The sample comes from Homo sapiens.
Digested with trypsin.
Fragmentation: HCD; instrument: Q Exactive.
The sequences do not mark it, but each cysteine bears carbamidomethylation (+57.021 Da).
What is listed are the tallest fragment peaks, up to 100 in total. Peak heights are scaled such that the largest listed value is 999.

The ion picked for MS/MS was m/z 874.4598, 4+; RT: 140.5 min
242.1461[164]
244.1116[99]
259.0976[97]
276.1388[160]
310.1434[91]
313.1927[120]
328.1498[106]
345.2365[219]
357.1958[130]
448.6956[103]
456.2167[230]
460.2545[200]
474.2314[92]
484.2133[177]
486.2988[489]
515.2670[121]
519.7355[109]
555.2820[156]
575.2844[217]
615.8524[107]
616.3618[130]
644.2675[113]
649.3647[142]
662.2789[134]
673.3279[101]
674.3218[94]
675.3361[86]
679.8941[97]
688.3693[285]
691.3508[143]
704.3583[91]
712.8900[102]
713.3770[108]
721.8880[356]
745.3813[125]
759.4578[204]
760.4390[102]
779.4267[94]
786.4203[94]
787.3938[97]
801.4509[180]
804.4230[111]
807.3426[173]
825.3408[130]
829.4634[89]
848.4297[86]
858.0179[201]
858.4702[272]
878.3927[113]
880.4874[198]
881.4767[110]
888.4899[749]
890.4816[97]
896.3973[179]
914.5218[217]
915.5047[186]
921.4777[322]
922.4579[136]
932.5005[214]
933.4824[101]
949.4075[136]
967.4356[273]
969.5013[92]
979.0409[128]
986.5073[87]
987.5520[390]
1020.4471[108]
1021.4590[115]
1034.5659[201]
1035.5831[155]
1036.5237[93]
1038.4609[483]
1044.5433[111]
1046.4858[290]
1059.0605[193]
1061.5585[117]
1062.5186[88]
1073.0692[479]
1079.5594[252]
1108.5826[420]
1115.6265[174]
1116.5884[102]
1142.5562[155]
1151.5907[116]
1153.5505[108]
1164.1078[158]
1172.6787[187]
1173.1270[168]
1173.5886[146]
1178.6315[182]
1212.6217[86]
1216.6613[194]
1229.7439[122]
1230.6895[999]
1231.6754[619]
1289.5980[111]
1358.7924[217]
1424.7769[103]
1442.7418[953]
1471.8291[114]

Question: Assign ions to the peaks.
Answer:
ion	m/z
b2	259.10
y4	486.30
b5-H2O	644.27
y5	649.36
b5	662.28
y12++	679.89
b6-H2O	807.34
b6	825.34
y14++	829.46
y16++	914.52
y8	921.48
b8-H2O	949.41
y17++	979.04
b9-H2O	1020.45
b9-H2O isotope	1021.46
y9	1034.57
b9	1038.46
y18++	1044.54
y19++	1073.07
y29+++	1079.56
y20++	1108.58
y10-H2O	1115.63
y10-NH3	1116.59
y21-NH3++	1164.11
y11	1230.69
y12	1358.79
y13	1471.83

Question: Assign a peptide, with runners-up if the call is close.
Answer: {"EEFQQYAAALQAGMEIGWLKPVIGSQYPLEK": 0.99}

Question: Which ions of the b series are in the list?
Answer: b2, b5, b6 and b9.

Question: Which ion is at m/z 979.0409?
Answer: The signal at m/z 979.0409 corresponds to y17++, namely the last 17 residues (EIGWLKPVIGSQYPLEK), charge 2+.

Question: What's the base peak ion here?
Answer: The signal at m/z 1230.6895 corresponds to y11, namely the last 11 residues (PVIGSQYPLEK), charge 1+.